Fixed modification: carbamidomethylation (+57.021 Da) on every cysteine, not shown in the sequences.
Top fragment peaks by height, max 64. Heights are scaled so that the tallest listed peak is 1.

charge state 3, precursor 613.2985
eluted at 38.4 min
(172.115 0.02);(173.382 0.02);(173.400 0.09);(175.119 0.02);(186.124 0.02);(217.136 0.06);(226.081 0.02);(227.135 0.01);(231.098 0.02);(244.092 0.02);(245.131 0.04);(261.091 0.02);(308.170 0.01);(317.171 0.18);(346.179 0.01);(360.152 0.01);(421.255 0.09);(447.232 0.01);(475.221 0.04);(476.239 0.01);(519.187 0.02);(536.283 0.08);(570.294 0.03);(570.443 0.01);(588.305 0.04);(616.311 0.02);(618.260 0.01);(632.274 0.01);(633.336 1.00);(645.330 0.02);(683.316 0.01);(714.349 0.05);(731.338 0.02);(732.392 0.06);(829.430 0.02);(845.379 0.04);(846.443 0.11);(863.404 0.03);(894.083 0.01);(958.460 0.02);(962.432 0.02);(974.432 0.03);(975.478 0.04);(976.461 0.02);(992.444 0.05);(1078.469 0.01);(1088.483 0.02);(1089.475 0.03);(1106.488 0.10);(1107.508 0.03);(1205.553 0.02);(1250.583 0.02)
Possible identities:
  MLTEIGSMENVPDFVR, 0.99
Formula: C79H128N20O26S2
Precursor error: -0.7 ppm
Matched intensity: 82%
Bond coverage: 12 of 15
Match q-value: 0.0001
Source protein: Citrate synthase (aarA, A0A0D8FWD8)
Observed mass: 1836.874 Da
Stretches of unproven order: M1-L2, S7-M8, F14-V15
Explained peaks:
- 175.119: y1
- 421.255: y3
- 536.283: y4
- 633.336: y5
- 317.171: y5++
- 846.443: y7
- 975.478: y8
- 1250.583: y11
- 245.131: b2
- 346.179: b3
- 475.221: b4
- 588.305: b5
- 645.330: b6
- 863.404: b8
- 992.444: b9
- 1106.488: b10
- 1205.553: b11
- 616.311: y5-NH3
- 958.460: y8-NH3
- 570.294: b5-H2O
- 714.349: b7-H2O
- 845.379: b8-H2O
- 974.432: b9-H2O
- 1088.483: b10-H2O
- 217.136: a2
- 226.081: int(EN-H2O)
- 231.098: int(TE)
- 244.092: int(EN)
- 261.091: int(ME)
- 360.152: int(PDF)

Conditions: Species: Ferrimicrobium acidiphilum DSM 19497. Sample details: run type: fraction series; strain: DSM 19497; material: cells; fraction: basic reverse phase fraction 11. Proteins were subjected to digestion with trypsin. How were the spectra acquired? On Orbitrap Fusion, using HCD.